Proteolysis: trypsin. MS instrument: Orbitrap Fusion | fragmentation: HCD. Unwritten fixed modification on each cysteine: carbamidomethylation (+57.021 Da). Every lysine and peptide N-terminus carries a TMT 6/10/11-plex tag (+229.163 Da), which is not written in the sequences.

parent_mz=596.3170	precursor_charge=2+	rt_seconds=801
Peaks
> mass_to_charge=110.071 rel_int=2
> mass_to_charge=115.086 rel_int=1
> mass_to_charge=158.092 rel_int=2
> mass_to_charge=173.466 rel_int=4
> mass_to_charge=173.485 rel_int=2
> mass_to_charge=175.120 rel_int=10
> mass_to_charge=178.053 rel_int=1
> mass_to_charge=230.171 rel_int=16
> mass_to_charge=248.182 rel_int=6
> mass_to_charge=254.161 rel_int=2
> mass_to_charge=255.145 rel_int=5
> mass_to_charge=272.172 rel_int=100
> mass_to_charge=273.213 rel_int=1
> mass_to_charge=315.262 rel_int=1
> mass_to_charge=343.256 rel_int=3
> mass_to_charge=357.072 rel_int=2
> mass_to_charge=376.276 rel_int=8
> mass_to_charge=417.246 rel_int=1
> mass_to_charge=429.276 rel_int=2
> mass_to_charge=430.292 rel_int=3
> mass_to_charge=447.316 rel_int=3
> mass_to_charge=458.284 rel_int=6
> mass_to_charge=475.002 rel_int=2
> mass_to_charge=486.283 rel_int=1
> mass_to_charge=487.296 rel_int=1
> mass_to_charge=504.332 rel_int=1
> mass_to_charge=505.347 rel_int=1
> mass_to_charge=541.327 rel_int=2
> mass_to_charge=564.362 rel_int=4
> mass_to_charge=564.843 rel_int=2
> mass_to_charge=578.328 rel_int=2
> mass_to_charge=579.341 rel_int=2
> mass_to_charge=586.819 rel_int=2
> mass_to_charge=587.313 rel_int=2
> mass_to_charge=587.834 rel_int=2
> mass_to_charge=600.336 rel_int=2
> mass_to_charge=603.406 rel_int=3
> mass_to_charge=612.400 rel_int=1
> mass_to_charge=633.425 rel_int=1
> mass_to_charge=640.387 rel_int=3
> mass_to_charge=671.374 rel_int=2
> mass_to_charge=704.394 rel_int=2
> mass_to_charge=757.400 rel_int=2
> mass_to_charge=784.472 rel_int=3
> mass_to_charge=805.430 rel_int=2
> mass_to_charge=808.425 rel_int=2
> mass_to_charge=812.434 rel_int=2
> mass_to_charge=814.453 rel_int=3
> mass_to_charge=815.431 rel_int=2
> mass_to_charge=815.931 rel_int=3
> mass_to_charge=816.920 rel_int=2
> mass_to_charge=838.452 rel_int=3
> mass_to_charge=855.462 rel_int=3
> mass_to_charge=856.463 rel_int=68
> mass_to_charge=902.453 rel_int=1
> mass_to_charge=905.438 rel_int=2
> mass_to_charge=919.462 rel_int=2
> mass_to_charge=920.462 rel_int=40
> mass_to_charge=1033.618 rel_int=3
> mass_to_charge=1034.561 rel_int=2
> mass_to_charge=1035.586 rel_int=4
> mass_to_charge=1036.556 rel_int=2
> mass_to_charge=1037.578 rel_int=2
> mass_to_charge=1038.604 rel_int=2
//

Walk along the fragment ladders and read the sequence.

With m/z 596.3170 and charge 2+, the precursor has a neutral mass of 1190.619 Da.

From a start of water plus a proton (19.018), the y ions read from the C-terminal end:
y1 175.120: +156.102 = R
y2 272.172: +97.052 = P
y(n) 587.313: +315.141 = a gap, perhaps E + W
Last y -> MH+ (whole peptide): 604.31 = an unassigned stretch

b ions in order from the N-terminus, measured from a proton (1.007):
b1 343.256: +342.249 = L/I with the terminal +229.16
b2 458.284: +115.028 = D
b4 704.394: +246.110 = a gap, perhaps M(+15.99) + V
b5 805.430: +101.036 = T
b6 920.462: +115.032 = D
Mass difference, last b ion to MH+ minus H2O: 253.15 = a gap, perhaps P + R

From b 458.284, y 587.313 and the neutral mass: 147.04 = M(+15.99)
From b 704.394, y 587.313 and the neutral mass: 99.07 = V

Peptide match LDM(ox)VTDPR; calc. mass 1190.617 Da. Note that the steps do not separate L from I.

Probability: 99%
Peak assignments: {"y1-NH3": 158.092, "y1": 175.120, "intact tag": 230.171, "y2-H2O": 254.161, "y2-NH3": 255.145, "y2": 272.172, "a1": 315.262, "b1": 343.256, "a2": 430.292, "b2": 458.284, "y5": 587.313, "b4-CH4SO": 640.387, "b4": 704.394, "b5": 805.430, "b6-CH4SO": 856.463, "b6-H2O": 902.453, "b6": 920.462}